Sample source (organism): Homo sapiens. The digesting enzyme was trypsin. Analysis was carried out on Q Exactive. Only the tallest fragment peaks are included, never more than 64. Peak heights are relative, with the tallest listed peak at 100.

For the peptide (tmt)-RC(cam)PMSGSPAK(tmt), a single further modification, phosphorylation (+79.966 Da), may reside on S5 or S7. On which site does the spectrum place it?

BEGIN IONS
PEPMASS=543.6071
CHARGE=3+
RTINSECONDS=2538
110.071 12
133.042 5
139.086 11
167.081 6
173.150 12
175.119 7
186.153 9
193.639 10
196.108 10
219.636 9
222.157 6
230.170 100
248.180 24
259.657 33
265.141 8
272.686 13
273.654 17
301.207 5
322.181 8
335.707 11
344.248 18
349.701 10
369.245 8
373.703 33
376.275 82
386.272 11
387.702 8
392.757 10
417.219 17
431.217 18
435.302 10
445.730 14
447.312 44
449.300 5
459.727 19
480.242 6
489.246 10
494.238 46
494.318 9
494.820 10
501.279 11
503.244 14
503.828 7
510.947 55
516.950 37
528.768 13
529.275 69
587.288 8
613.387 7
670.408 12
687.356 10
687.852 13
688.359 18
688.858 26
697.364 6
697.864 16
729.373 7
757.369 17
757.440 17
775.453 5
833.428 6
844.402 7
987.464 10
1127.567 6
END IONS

The modification is assigned to S7: (tmt)-RC(cam)PMSGS(ph)PAK(tmt). S7, not S5, is consistent with b5²⁺ at 431.217 and b6²⁺ at 459.727.

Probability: 0.99
Annotation:
133.04,imm(C(cam))
193.64,b1²⁺
230.17,whole tag
265.14,b2-NH3²⁺
272.69,y3²⁺
273.65,b2²⁺
322.18,b3²⁺
335.71,y5-H3PO4²⁺
376.28,y1
386.27,b1
387.70,b4²⁺
431.22,b5²⁺
447.31,y2
459.73,b6²⁺
494.24,b7-H3PO4²⁺
510.95,p-H3PO4³⁺
529.28,b2-NH3
613.39,y4-H3PO4
670.41,y5-H3PO4
757.37,b4-NH3
757.44,y6-H3PO4
844.40,b5-NH3
987.46,b7-H3PO4